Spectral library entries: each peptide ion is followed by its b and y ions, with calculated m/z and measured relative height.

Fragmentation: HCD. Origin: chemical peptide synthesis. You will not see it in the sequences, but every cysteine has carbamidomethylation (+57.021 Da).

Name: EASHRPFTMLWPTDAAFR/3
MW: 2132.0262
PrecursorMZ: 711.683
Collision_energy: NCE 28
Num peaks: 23
175.119 20 y1
389.198 340 y7^2+
463.728 60 b8^2+
464.262 80 y4
482.238 110 y8^2+
529.248 220 b9^2+
579.289 60 y5
581.279 30 b5
585.790 400 b10^2+
678.830 190 b11^2+
680.336 130 y6
727.356 20 b12^2+
777.389 999 y7
835.393 30 b14^2+
854.935 20 y14^2+
923.464 20 y15^2+
926.448 20 b8
963.468 170 y8
966.981 50 y16^2+
1057.488 80 b9
1076.552 40 y9
1170.572 230 b10
1356.652 100 b11

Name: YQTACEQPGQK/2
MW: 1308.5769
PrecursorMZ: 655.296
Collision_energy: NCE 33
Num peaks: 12
147.113 50 y1
275.171 30 y2
292.129 500 b2
332.193 50 y3
393.177 90 b3
423.692 30 y7^2+
429.246 999 y4
557.304 60 y5
686.347 90 y6
846.377 220 y7
917.415 220 y8
1018.462 549 y9

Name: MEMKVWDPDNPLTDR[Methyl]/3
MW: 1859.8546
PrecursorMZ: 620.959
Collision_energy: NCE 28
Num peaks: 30
189.135 130 y1
261.090 270 b2
304.162 60 y2
308.177 559 y5^2+
365.198 100 y6^2+
392.131 40 b3
405.209 310 y3
460.704 80 b7^2+
471.238 230 y8^2+
518.293 270 y4
520.226 90 b4
528.751 20 y9^2+
566.744 60 b9^2+
615.346 999 y5
619.294 200 b5
623.765 50 b10^2+
672.292 20 b11^2+
729.389 270 y6
735.373 60 y12^2+
800.893 120 y13^2+
805.374 130 b6
844.416 80 y7
865.414 80 y14^2+
920.400 420 b7
941.469 190 y8
1056.496 40 y9
1132.480 160 b9
1242.575 50 y10
1246.523 120 b10
1341.643 20 y11

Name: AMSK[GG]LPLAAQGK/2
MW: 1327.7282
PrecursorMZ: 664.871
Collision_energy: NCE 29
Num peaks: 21
147.113 50 y1
203.085 60 b2
204.134 80 y2
290.117 20 b3
332.193 70 y3
403.230 100 y4
474.267 100 y5
520.317 30 y9^2+
532.255 50 b4
563.833 140 y10^2+
587.351 30 y6
629.353 50 y11^2+
645.339 160 b5
684.404 999 y7
797.488 360 y8
855.476 20 b7
926.513 20 b8
997.550 10 b9
1039.626 50 y9
1125.609 10 b10
1126.658 140 y10

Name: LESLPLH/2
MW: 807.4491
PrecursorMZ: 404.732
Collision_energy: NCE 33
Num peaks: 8
156.077 999 y1
243.134 200 b2
269.161 120 y2
330.166 40 b3
366.214 919 y3
479.298 50 y4
566.330 150 y5
695.372 90 y6

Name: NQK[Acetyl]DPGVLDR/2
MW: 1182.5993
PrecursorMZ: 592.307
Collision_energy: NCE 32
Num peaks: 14
175.119 90 y1
243.109 130 b2
290.146 40 y2
328.690 40 y6^2+
403.230 90 y3
413.214 100 b3
502.298 20 y4
528.241 40 b4
535.285 10 y9^2+
559.320 50 y5
656.373 999 y6
771.400 200 y7
781.384 60 b7
941.505 220 y8

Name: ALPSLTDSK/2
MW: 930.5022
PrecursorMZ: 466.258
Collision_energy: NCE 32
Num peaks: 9
147.113 50 y1
185.128 200 b2
234.145 639 y2
349.172 90 y3
374.198 999 y7^2+
450.219 220 y4
563.304 290 y5
650.336 729 y6
747.388 849 y7

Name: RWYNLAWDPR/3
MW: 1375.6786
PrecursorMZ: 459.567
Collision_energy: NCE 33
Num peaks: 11
175.119 90 y1
272.172 999 y2
310.651 20 b4^2+
343.188 20 b2
387.199 20 y3
506.251 70 b3
573.278 80 y4
620.294 420 b4
644.315 60 y5
733.378 150 b5
804.415 50 b6

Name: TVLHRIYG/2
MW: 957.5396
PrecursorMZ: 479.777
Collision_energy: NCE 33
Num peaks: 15
201.123 440 b2
239.103 50 y2
304.187 60 b5^2+
323.177 330 y5^2+
360.729 30 b6^2+
379.719 200 y6^2+
429.253 40 y7^2+
442.261 20 b7^2+
451.266 20 b4
508.288 210 y4
607.367 60 b5
645.347 659 y5
720.452 20 b6
758.431 999 y6
857.499 40 y7

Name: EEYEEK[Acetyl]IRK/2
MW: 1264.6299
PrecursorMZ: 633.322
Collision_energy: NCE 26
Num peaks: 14
147.113 140 y1
259.092 390 b2
303.214 160 y2
416.298 150 y3
422.156 120 b3
422.748 60 y6^2+
504.280 999 y7^2+
568.801 280 y8^2+
586.404 230 y4
715.446 380 y5
844.489 420 y6
1007.552 649 y7
1119.532 100 b8
1136.595 30 y8